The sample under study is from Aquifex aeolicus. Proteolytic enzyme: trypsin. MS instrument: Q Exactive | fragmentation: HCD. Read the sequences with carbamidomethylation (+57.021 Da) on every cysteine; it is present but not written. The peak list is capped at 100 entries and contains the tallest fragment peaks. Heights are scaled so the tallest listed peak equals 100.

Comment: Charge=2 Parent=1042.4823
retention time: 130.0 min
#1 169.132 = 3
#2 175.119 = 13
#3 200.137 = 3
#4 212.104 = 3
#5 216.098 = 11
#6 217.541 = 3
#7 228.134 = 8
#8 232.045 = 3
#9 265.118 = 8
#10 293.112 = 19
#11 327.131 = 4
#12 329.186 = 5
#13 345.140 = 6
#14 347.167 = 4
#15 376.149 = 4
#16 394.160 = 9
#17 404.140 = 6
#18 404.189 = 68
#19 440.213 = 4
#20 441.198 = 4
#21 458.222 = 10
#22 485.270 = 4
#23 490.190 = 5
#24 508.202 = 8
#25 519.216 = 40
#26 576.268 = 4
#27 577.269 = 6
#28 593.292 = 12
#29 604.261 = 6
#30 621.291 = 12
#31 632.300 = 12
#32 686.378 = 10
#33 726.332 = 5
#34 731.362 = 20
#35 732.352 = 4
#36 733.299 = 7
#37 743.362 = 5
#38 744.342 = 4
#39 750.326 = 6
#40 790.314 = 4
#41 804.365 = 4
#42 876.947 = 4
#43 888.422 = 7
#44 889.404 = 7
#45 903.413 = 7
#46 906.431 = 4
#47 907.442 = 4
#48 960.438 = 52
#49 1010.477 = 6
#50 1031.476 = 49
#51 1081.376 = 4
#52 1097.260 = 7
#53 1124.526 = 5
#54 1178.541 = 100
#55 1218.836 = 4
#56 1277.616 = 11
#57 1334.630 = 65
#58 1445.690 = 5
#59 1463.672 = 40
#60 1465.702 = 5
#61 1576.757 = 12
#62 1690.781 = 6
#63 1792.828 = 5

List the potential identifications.
YETNLEGVFAGGDVIN[+0.9840]GGDR
Confidence: 0.99

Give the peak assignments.
y(1) at 175.119, y(3) at 347.167, y(4) at 404.189, y(5) at 519.216, y(6) at 632.300, y(7) at 731.362, y(9) at 903.413, y(10) at 960.438, y(11) at 1031.476, y(12) at 1178.541, y(13) at 1277.616, y(14) at 1334.630, y(15) at 1463.672, y(16) at 1576.757, y(17) at 1690.781, b(2) at 293.112, b(3) at 394.160, b(4) at 508.202, b(5) at 621.291, b(6) at 750.326, b(8) at 906.431, b(10) at 1124.526, b(3)-H2O at 376.149, b(4)-H2O at 490.190, b(5)-NH3 at 604.261, b(6)-NH3 at 733.299, b(8)-NH3 at 889.404, a(2) at 265.118, a(5) at 593.292, internal-TN at 216.098, internal-NL at 228.134, internal-ETN-H2O at 327.131, internal-ETN at 345.140, internal-ETNL at 458.222, b(8) 13C at 907.442

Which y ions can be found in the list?
y1, y3, y4, y5, y6, y7, y9, y10, y11, y12, y13, y14, y15, y16 and y17.

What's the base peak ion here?
mz=1178.541; ion=y(12); description=the last 12 residues (FAGGDVINGGDR), charge 1+

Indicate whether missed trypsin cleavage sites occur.
It has none.